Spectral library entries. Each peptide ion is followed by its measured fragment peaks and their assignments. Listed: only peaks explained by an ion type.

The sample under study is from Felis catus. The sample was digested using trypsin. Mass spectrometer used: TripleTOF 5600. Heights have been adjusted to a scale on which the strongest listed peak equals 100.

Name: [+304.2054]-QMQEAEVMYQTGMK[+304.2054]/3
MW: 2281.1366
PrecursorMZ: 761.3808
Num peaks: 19
104.0544 21 M immonium
136.0757 63 Y immonium
433.2712 67 b1
451.3180 100 y1
564.3040 55 b2
582.3602 15 y2
692.3583 40 b3
740.4209 53 y4
821.4117 74 b4
850.4666 20 y5-H2O
868.4763 16 y5
892.4472 57 b5
993.4939 22 a6
1003.4798 16 b6-H2O
1021.5036 49 b6
1031.5360 28 y6
1092.5619 11 a7
1120.5571 52 b7
1251.6030 33 b8
Est. probability: 99%

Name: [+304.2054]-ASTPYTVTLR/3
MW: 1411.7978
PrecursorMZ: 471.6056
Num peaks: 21
112.0852 9 R-NH3 immonium
136.0760 36 Y immonium
158.0927 34 y1-NH3
175.1196 100 y1
288.2062 14 y2
305.2118 19 whole tag
348.2529 7 a1
362.1727 13 int. TPY
372.2278 16 y3-NH3
376.2459 42 b1
389.2432 21 y3
445.2683 37 b2-H2O
463.2787 17 b2
488.3186 17 y4
546.3242 9 b3-H2O
564.3355 10 b3
572.3309 21 y5-NH3
589.3660 71 y5
734.4164 8 y6-H2O
752.4347 44 y6
849.4756 28 y7
Est. probability: 99%